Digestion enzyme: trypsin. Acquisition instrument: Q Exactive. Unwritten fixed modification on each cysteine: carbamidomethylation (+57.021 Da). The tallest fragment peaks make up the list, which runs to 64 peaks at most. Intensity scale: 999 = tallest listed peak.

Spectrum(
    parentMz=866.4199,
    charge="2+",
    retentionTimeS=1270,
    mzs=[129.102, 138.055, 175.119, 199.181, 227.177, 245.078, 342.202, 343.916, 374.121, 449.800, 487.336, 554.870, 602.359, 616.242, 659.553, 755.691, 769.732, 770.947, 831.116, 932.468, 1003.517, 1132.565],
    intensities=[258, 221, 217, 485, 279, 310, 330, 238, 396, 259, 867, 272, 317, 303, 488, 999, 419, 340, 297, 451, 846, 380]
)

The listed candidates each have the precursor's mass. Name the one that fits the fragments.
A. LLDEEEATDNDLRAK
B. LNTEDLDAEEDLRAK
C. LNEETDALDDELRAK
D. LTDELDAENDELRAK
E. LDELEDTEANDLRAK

The answer is A. Matched fragment ions of the b and y series: 7 for A, 2 for B, 1 for C, 1 for D and 3 for E.

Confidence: 90%
Peak assignments:
* 487.336 = y4
* 602.359 = y5
* 932.468 = y8
* 1003.517 = y9
* 1132.565 = y10
* 227.177 = b2
* 342.202 = b3
* 129.102 = y1-18
* 199.181 = a2
* 245.078 = int(DE)
* 374.121 = int(DEE)